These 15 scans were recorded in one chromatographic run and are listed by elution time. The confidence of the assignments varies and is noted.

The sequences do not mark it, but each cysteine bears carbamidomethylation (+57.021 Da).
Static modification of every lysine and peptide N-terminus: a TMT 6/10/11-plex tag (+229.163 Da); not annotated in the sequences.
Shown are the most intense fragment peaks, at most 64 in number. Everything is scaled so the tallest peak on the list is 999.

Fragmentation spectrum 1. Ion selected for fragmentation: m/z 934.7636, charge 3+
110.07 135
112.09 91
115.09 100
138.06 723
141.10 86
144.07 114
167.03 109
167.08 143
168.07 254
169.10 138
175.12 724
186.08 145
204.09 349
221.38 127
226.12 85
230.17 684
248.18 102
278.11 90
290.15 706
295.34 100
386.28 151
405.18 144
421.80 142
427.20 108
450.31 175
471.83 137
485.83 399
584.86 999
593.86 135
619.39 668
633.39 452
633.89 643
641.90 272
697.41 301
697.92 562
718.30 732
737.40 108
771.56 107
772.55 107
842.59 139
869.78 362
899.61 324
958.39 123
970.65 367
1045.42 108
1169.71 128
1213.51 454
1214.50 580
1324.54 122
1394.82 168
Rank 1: KLAAGAES[+79.9663]PQPASGNS[+79.9663]PSEDDR
Estimated probability: 98%
Competing matches: none in contention
Explained intensity: 65% | Cleavages seen: 8 of 21
Assigned peaks: 112.09 (imm(R-NH3)), 141.10 (int PA-CO), 169.10 (int PA), 175.12 (y1), 226.12 (int PQ), 230.17 (intact tag), 290.15 (y2), 386.28 (b3^2+), 405.18 (y3), 421.80 (b4^2+), 427.20 (int PASGN), 450.31 (b5^2+), 485.83 (b6^2+), 584.86 (b8-H3PO4^2+), 633.39 (b9-H3PO4^2+), 633.89 (b9-H3PO4^2+ 13C), 697.41 (b10-H3PO4^2+), 718.30 (y6), 737.40 (b10-H2O^2+), 771.56 (b3), 772.55 (b3 13C), 842.59 (b4), 899.61 (b5), 958.39 (y9-H3PO4), 970.65 (b6), 1045.42 (y10-H3PO4), 1213.51 (y12-H3PO4), 1214.50 (y12-H3PO4 13C)

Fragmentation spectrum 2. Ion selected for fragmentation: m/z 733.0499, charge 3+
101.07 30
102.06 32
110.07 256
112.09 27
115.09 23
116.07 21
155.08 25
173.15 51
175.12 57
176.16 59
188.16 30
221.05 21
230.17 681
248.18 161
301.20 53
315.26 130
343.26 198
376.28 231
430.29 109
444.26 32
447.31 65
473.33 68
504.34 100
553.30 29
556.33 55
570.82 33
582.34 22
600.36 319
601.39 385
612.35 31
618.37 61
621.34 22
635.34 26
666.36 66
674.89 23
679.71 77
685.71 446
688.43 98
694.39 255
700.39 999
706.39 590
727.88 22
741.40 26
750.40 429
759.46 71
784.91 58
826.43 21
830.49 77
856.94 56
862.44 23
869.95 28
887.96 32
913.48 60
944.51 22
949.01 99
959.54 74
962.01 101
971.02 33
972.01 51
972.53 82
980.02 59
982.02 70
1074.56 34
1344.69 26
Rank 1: LSTS[+79.9663]PATRDEAASPGAK
Estimated probability: 90%
Competing matches: LSTSPAT[+79.9663]RDEAASPGAK, 5%
The fragments leave the site open.
Explained intensity: 58% | Cleavages seen: 13 of 16
Assigned peaks for the first candidate: 102.06 (imm(E)), 112.09 (imm(R-NH3)), 155.08 (int PG), 230.17 (intact tag), 301.20 (y4^2+), 315.26 (a1), 343.26 (b1), 376.28 (y1), 430.29 (b2), 447.31 (y2), 504.34 (y3), 570.82 (b9-H3PO4^2+), 600.36 (b4-H3PO4), 601.39 (y4), 635.34 (b10-H3PO4^2+), 666.36 (y11^2+), 688.43 (y5), 700.39 (precursor-H3PO4^3+), 741.40 (y13-H2O^2+), 750.40 (y13^2+), 759.46 (y6), 784.91 (y14-H3PO4^2+), 830.49 (y7), 862.44 (b16-H3PO4^2+), 959.54 (y8), 1074.56 (y9)

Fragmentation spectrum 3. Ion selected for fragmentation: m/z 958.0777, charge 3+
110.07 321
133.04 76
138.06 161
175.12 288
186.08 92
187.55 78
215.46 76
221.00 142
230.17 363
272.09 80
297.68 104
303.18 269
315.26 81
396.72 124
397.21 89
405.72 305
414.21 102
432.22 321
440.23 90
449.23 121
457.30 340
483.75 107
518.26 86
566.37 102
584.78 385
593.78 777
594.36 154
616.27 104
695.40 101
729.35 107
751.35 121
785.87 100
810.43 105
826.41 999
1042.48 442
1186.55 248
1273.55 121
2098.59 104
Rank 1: INHTDSSSDLSDCASEPLS[+79.9663]DEQR
Estimated probability: 99%
Competing matches: none in contention
Explained intensity: 88% | Cleavages seen: 10 of 22
Assigned peaks: 110.07 (imm(H)), 133.04 (imm(C(cam))), 175.12 (y1), 230.17 (intact tag), 297.68 (b3^2+), 303.18 (y2), 315.26 (a1), 396.72 (b5-H2O^2+), 397.21 (b5-NH3^2+), 405.72 (b5^2+), 414.21 (y3-H2O), 432.22 (y3), 440.23 (b6-H2O^2+), 449.23 (b6^2+), 457.30 (b2), 483.75 (b7-H2O^2+), 566.37 (a3), 584.78 (b9-H2O^2+), 593.78 (b9^2+), 594.36 (b3), 616.27 (y5-H3PO4), 695.40 (b4), 729.35 (y6-H3PO4), 751.35 (b12^2+), 810.43 (b5), 826.41 (y7-H3PO4), 1042.48 (y9-H3PO4), 1186.55 (b9), 1273.55 (y11-H3PO4)

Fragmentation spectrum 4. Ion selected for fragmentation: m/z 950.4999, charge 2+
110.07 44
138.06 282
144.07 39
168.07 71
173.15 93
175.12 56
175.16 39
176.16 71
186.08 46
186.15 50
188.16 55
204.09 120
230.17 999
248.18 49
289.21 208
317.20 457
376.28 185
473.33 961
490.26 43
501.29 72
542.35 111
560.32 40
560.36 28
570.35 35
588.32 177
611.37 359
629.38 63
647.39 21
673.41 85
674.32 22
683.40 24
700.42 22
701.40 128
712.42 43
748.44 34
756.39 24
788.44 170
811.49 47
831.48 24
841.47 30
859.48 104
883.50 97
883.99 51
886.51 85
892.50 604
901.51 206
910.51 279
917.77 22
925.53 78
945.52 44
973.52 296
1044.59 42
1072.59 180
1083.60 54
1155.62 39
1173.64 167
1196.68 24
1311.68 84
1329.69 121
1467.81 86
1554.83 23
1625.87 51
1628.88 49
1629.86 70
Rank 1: SPSSLSANVTSS[+79.9663]PK
Estimated probability: 60%
Competing matches: SPSSLSANVTS[+79.9663]SPK, 30%; SPSSLSANVT[+79.9663]SSPK, 10%
The fragments leave the site open.
Assigned peaks for the first candidate: 230.17 (intact tag), 289.21 (a1), 317.20 (b1), 376.28 (y1), 473.33 (y2), 501.29 (b3), 542.35 (y3-H3PO4), 560.32 (a4), 588.32 (b4), 629.38 (y4-H3PO4), 673.41 (a5), 683.40 (b5-H2O), 701.40 (b5), 788.44 (b6), 831.48 (a7), 841.47 (b7-H2O), 859.48 (b7), 901.51 (precursor-H3PO4^2+), 945.52 (a8), 973.52 (b8), 1044.59 (a9), 1072.59 (b9), 1155.62 (b10-H2O), 1173.64 (b10), 1329.69 (b12-H3PO4)

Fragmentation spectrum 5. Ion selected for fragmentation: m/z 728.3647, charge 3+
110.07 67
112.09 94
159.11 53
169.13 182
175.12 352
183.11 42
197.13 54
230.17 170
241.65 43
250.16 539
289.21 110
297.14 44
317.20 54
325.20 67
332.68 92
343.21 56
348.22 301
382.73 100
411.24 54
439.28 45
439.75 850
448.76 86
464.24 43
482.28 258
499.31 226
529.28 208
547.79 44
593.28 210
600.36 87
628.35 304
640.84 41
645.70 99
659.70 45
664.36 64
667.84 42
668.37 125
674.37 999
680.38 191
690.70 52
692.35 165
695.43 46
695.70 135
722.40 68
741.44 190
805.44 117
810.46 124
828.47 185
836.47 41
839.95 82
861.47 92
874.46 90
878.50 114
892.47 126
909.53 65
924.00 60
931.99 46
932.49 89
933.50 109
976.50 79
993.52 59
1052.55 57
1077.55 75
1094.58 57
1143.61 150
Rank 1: SM[+15.9949]EVLSVTDGGS[+79.9663]PVPARR
Estimated probability: 99%
Competing matches: none in contention
Explained intensity: 64% | Cleavages seen: 9 of 17
Assigned peaks: 112.09 (imm(R-NH3)), 169.13 (int PV-CO), 175.12 (y1), 197.13 (int PV), 230.17 (intact tag), 241.65 (y4-NH3^2+), 250.16 (y4^2+), 289.21 (a1), 317.20 (b1), 325.20 (int PAR), 348.22 (y6^2+), 382.73 (y7-H3PO4^2+), 411.24 (y8-H3PO4^2+), 439.75 (y9-H3PO4^2+), 464.24 (b2), 482.28 (y4-NH3), 499.31 (y4), 529.28 (b3-CH4SO), 547.79 (y11-H3PO4^2+), 593.28 (b3), 628.35 (b4-CH4SO), 640.84 (y13-H3PO4^2+), 692.35 (b4), 695.43 (y6), 695.70 (precursor-H3PO4^3+), 741.44 (b5-CH4SO), 805.44 (b5), 828.47 (b6-CH4SO), 874.46 (b6-H2O), 878.50 (y9-H3PO4), 892.47 (b6), 993.52 (y10-H3PO4), 1094.58 (y11-H3PO4), 1143.61 (b9-CH4SO)

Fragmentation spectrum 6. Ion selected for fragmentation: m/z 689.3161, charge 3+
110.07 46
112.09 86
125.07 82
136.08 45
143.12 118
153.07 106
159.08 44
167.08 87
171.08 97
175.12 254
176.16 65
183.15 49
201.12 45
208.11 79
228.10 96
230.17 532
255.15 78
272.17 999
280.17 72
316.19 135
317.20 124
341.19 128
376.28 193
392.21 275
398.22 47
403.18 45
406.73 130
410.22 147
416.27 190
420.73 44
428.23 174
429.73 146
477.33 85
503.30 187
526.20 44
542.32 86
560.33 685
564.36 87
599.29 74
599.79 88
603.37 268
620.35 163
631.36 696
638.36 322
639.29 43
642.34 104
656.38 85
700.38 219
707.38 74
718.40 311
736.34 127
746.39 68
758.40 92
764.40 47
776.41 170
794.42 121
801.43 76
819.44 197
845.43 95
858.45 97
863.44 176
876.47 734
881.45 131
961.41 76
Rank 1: SVSGASTGLSSS[+79.9663]PLSS[+79.9663]PR
Estimated probability: 80%
Competing matches: SVSGASTGLSS[+79.9663]SPLSS[+79.9663]PR, 5%
The fragments leave the site open.
Assigned peaks for the first candidate: 112.09 (imm(R-NH3)), 159.08 (int AS), 175.12 (y1), 201.12 (int LS), 230.17 (intact tag), 255.15 (y2-NH3), 272.17 (y2), 317.20 (b1), 341.19 (y3-H3PO4), 403.18 (y7-H3PO4^2+), 416.27 (b2), 428.23 (y4-H3PO4), 503.30 (b3), 526.20 (y4), 542.32 (b4-H2O), 560.33 (b4), 603.37 (a5), 631.36 (b5), 638.36 (y6-H3PO4), 639.29 (y5), 700.38 (b6-H2O), 718.40 (b6), 736.34 (y6), 801.43 (b7-H2O), 819.44 (b7), 858.45 (b8-H2O), 876.47 (b8)

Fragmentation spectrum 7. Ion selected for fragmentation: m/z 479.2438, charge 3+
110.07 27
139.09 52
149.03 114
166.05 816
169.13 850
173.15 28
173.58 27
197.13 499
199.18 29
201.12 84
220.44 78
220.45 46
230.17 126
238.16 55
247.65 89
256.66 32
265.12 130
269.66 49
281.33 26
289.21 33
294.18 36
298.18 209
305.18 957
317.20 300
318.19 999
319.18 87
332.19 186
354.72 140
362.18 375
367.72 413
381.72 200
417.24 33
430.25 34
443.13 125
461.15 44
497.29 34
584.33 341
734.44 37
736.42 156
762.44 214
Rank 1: SPTS[+79.9663]PVPVPVM[+15.9949]
Estimated probability: 90%
Competing matches: SPT[+79.9663]SPVPVPVM[+15.9949], 5%
The fragments leave the site open.
Explained intensity: 31% | Cleavages seen: 4 of 10
Assigned peaks for the first candidate: 166.05 (y1), 201.12 (y2-CH4SO), 230.17 (intact tag), 265.12 (y2), 289.21 (a1), 294.18 (int PVP), 298.18 (y3-CH4SO), 317.20 (b1), 362.18 (y3), 497.29 (b3-H2O), 584.33 (b4-H3PO4)

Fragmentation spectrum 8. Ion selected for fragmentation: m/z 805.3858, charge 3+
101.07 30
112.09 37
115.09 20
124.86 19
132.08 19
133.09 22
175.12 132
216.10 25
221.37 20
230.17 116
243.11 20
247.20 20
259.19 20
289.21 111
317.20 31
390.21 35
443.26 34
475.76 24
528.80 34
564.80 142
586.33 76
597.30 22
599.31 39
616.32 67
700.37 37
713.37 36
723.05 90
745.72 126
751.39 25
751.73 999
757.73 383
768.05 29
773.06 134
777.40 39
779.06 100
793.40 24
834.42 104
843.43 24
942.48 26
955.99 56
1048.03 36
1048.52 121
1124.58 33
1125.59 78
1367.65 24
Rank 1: SM[+15.9949]ESLRQDS[+79.9663]LNQNPVSQR
Estimated probability: 90%
Competing matches: none in contention
Explained intensity: 21% | Cleavages seen: 7 of 17
Assigned peaks: 101.07 (imm(Q)), 112.09 (imm(R-NH3)), 175.12 (y1), 230.17 (intact tag), 289.21 (a1), 317.20 (b1), 390.21 (y3), 586.33 (y5), 616.32 (b4-CH4SO), 700.37 (y6), 793.40 (b5), 942.48 (y8), 1124.58 (y10-H3PO4)

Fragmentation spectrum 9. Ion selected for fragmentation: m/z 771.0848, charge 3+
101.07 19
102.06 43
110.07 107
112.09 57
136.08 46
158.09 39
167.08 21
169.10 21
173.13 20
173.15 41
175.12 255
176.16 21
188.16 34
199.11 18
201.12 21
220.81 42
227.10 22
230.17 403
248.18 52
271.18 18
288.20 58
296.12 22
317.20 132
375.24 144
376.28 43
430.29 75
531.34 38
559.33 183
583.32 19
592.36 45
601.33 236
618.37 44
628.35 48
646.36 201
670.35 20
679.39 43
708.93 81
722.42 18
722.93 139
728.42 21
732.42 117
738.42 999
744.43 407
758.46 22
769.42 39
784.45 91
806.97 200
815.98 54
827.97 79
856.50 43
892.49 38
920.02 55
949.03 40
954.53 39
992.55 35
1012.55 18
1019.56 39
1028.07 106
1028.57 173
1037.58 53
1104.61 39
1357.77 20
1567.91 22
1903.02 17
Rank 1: SLESPLSSGKVS[+79.9663]PESIR
Estimated probability: 99%
Competing matches: none in contention
Explained intensity: 70% | Cleavages seen: 10 of 16
Assigned peaks: 102.06 (imm(E)), 112.09 (imm(R-NH3)), 158.09 (y1-NH3), 173.13 (int LS-CO), 175.12 (y1), 199.11 (int PE-CO), 201.12 (int LS), 227.10 (int PE), 230.17 (intact tag), 271.18 (y2-NH3), 288.20 (y2), 317.20 (b1), 375.24 (y3), 430.29 (b2), 531.34 (a3), 559.33 (b3), 583.32 (y5-H2O), 592.36 (y9-H3PO4^2+), 601.33 (y5), 618.37 (a4), 628.35 (b4-H2O), 646.36 (b4), 670.35 (y6-H3PO4), 679.39 (y11-H3PO4^2+), 722.93 (b10^2+), 738.42 (precursor-H3PO4^3+), 769.42 (y7-H3PO4), 784.45 (y13-H3PO4^2+), 806.97 (b12-H3PO4^2+), 827.97 (y14-H3PO4^2+), 856.50 (b6), 892.49 (y15-H3PO4^2+), 920.02 (b14-H3PO4^2+), 949.03 (y16-H3PO4^2+), 1012.55 (b8-H2O), 1357.77 (y11-H3PO4), 1567.91 (y13-H3PO4)

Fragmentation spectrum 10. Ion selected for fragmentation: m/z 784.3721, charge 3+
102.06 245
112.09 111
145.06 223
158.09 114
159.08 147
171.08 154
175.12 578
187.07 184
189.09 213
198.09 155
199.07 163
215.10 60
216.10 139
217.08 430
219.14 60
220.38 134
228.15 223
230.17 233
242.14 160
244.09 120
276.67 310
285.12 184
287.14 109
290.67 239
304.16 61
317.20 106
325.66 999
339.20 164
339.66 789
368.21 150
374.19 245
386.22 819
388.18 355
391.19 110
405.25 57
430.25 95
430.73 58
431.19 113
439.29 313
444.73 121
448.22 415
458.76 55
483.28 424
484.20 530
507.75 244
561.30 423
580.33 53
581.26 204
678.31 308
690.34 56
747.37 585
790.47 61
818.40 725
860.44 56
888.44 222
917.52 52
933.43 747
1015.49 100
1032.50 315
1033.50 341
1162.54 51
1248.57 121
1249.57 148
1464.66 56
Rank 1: SS[+79.9663]PPPLSGASEVDAGELGSER
Estimated probability: 98%
Competing matches: none in contention
Explained intensity: 68% | Cleavages seen: 16 of 20
Assigned peaks: 102.06 (imm(E)), 112.09 (imm(R-NH3)), 145.06 (int SG), 158.09 (y1-NH3), 159.08 (int AS), 175.12 (y1), 187.07 (int DA), 189.09 (int SE-CO), 199.07 (int SE-H2O), 215.10 (int VD), 216.10 (y4-NH3^2+), 217.08 (int SE), 230.17 (intact tag), 244.09 (int DAG), 287.14 (y2-NH3), 304.16 (y2), 317.20 (b1), 374.19 (y7^2+), 386.22 (b2-H3PO4), 391.19 (y3), 405.25 (int PPPL), 431.19 (y4-NH3), 448.22 (y4), 483.28 (b3-H3PO4), 484.20 (b2), 507.75 (y10-H2O^2+), 561.30 (y5), 580.33 (b4-H3PO4), 581.26 (b3), 678.31 (b4), 690.34 (y6), 747.37 (y7), 790.47 (b6-H3PO4), 818.40 (y8), 888.44 (b6), 933.43 (y9), 1032.50 (b8), 1033.50 (b8 13C), 1248.57 (y12), 1249.57 (y12 13C)

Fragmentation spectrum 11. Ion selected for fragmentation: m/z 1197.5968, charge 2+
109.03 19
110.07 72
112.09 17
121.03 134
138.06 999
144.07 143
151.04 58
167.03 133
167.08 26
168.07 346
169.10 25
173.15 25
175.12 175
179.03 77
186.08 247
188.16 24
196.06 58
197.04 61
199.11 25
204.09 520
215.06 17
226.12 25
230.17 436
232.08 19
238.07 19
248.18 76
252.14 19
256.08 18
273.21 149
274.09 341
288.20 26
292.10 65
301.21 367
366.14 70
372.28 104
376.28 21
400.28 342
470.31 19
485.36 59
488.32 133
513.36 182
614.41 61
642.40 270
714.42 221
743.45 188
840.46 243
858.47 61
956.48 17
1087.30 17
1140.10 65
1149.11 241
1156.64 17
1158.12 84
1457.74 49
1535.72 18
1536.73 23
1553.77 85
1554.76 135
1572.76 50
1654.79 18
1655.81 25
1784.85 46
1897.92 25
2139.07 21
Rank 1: AVLETPSTQGQDGS[+79.9663]PESLIR
Estimated probability: 75%
Competing matches: AVLETPST[+79.9663]QGQDGSPESLIR, 10%; AVLETPS[+79.9663]TQGQDGSPESLIR, 10%
The fragments leave the site open.
Assigned peaks for the first candidate: 112.09 (imm(R-NH3)), 175.12 (y1), 230.17 (intact tag), 273.21 (a1), 288.20 (y2), 301.21 (b1), 372.28 (a2), 400.28 (b2), 470.31 (y4-H2O), 485.36 (a3), 488.32 (y4), 513.36 (b3), 614.41 (a4), 642.40 (b4), 714.42 (y6), 743.45 (b5), 840.46 (y8-H3PO4), 1156.64 (b9), 1553.77 (y15-H3PO4), 1554.76 (y15-H3PO4 13C), 1654.79 (y16-H3PO4), 1655.81 (y16-H3PO4 13C)

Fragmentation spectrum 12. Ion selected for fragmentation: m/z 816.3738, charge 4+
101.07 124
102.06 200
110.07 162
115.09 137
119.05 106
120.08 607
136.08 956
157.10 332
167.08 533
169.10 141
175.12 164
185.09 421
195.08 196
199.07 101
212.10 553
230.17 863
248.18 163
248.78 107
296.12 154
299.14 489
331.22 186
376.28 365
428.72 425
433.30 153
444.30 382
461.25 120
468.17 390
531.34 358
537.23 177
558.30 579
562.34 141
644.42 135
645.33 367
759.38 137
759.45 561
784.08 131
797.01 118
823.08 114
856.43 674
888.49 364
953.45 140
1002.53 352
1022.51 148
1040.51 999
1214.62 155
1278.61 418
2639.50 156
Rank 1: TISIDENM[+15.9949]EPS[+79.9663]PTGDFYPSPNSPAAGSR
Estimated probability: 80%
Competing matches: TISIDENM[+15.9949]EPSPT[+79.9663]GDFYPSPNSPAAGSR, 15%
The fragments leave the site open.
Assigned peaks for the first candidate: 102.06 (imm(E)), 120.08 (imm(F)), 136.08 (imm(Y)), 157.10 (int PS-CO), 167.08 (int PS-H2O), 169.10 (int PA), 175.12 (y1), 185.09 (int PS), 212.10 (int PN), 230.17 (intact tag), 299.14 (int SPN), 331.22 (b1), 428.72 (y9^2+), 444.30 (b2), 461.25 (y5), 531.34 (b3), 558.30 (y6), 644.42 (b4), 645.33 (y7), 759.38 (y8), 759.45 (b5), 856.43 (y9), 888.49 (b6), 1002.53 (b7), 1022.51 (y11-H2O), 1040.51 (y11), 1214.62 (b9-CH4SO), 1278.61 (b9)

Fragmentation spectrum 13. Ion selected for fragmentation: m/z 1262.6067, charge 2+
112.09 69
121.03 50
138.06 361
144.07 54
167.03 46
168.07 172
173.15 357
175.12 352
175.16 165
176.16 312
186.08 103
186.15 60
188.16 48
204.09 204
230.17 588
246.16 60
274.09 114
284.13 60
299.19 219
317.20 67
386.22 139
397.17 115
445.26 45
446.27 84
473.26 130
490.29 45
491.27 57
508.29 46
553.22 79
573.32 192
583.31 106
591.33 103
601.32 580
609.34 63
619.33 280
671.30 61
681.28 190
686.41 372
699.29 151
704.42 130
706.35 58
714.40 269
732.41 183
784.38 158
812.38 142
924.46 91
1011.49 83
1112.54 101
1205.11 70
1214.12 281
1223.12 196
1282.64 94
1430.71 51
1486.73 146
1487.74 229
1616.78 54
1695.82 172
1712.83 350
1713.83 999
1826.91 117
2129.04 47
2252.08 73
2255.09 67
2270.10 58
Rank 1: S[+79.9663]SSQIPEGFGLTSGGSNYSLAR
Estimated probability: 70%
Competing matches: SS[+79.9663]SQIPEGFGLTSGGSNYSLAR, 25%
The fragments leave the site open.
Assigned peaks for the first candidate: 112.09 (imm(R-NH3)), 175.12 (y1), 230.17 (intact tag), 246.16 (y2), 284.13 (int PEG), 386.22 (b2-H3PO4), 397.17 (b1), 446.27 (y4), 473.26 (b3-H3PO4), 553.22 (b3-H2O), 591.33 (y5-H2O), 601.32 (b4-H3PO4), 609.34 (y5), 671.30 (a4), 681.28 (b4-H2O), 699.29 (b4), 706.35 (y6-NH3), 714.40 (b5-H3PO4), 784.38 (a5), 812.38 (b5), 924.46 (y9), 1011.49 (y10), 1112.54 (y11), 1282.64 (y13), 1486.73 (y15), 1487.74 (y15 13C), 1712.83 (y17)

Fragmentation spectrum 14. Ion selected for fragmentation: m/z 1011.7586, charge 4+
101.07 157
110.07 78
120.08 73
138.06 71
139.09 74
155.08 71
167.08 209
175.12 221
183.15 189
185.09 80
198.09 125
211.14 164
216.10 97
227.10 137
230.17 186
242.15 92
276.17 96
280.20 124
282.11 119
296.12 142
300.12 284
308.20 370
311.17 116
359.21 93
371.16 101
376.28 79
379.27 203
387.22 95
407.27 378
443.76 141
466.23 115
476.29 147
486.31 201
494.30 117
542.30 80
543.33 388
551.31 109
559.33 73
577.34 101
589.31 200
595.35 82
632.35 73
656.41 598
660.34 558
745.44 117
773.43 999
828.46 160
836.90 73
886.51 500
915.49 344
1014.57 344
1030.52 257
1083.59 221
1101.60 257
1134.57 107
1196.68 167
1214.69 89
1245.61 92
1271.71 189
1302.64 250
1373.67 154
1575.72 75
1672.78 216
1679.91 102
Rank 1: ETEALLQSIGIS[+79.9663]PEPPLVSTPSDAGSQDSGDLGPLTR
Estimated probability: 85%
Competing matches: ETEALLQSIGISPEPPLVST[+79.9663]PSDAGSQDSGDLGPLTR, 10%; ETEALLQSIGISPEPPLVS[+79.9663]TPSDAGSQDSGDLGPLTR, 5%
The fragments leave the site open.
Explained intensity: 83% | Cleavages seen: 22 of 36
Assigned peaks for the first candidate: 101.07 (imm(Q)), 155.08 (int GP), 167.08 (int PS-H2O), 175.12 (y1), 183.15 (int PL-CO), 185.09 (int PS), 198.09 (int QS-H2O), 211.14 (int PL), 216.10 (int QS), 227.10 (int PE), 230.17 (intact tag), 242.15 (int LQ), 276.17 (y2), 282.11 (int PSD-H2O), 300.12 (int PSD), 308.20 (int PPL), 359.21 (b1), 371.16 (int PSDA), 407.27 (int PPLV), 486.31 (y4), 494.30 (int PPLVS), 543.33 (y5), 589.31 (b3), 595.35 (int PPLVST), 632.35 (a4), 656.41 (y6), 660.34 (b4), 773.43 (b5), 828.46 (y8), 836.90 (y17^2+), 886.51 (b6), 915.49 (y9), 1014.57 (b7), 1030.52 (y10), 1083.59 (b8-H2O), 1101.60 (b8), 1196.68 (b9-H2O), 1214.69 (b9), 1245.61 (y12), 1271.71 (b10), 1302.64 (y13), 1373.67 (y14), 1575.72 (y16), 1672.78 (y17), 1679.91 (b14-H3PO4)

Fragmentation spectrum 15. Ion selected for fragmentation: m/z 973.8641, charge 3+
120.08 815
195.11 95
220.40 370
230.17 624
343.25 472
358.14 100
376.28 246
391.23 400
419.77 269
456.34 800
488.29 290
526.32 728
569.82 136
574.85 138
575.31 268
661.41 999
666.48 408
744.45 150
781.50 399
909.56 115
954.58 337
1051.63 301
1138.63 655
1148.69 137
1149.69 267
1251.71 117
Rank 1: LLPIDGANDLFFQPPPLT[+79.9663]PTSK
Estimated probability: 99%
Competing matches: none in contention
Explained intensity: 82% | Cleavages seen: 10 of 21
Assigned peaks: 120.08 (imm(F)), 195.11 (int PP), 230.17 (intact tag), 343.25 (b1), 358.14 (int DGAN), 376.28 (y1), 456.34 (b2), 526.32 (y8-H3PO4^2+), 574.85 (y9-H3PO4^2+), 575.31 (y8^2+), 661.41 (y4), 666.48 (b4), 744.45 (y5-H3PO4), 781.50 (b5), 909.56 (b7), 954.58 (y7-H3PO4), 1051.63 (y8-H3PO4), 1138.63 (b9), 1148.69 (y9-H3PO4), 1251.71 (b10)

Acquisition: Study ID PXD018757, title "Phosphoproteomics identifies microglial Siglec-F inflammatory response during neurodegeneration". Source species: Mus musculus. Sample details: method: TMT labelled, phosphopeptide enrichment, LC-MS/MS. The protease used was trypsin. Fragmentation type: HCD.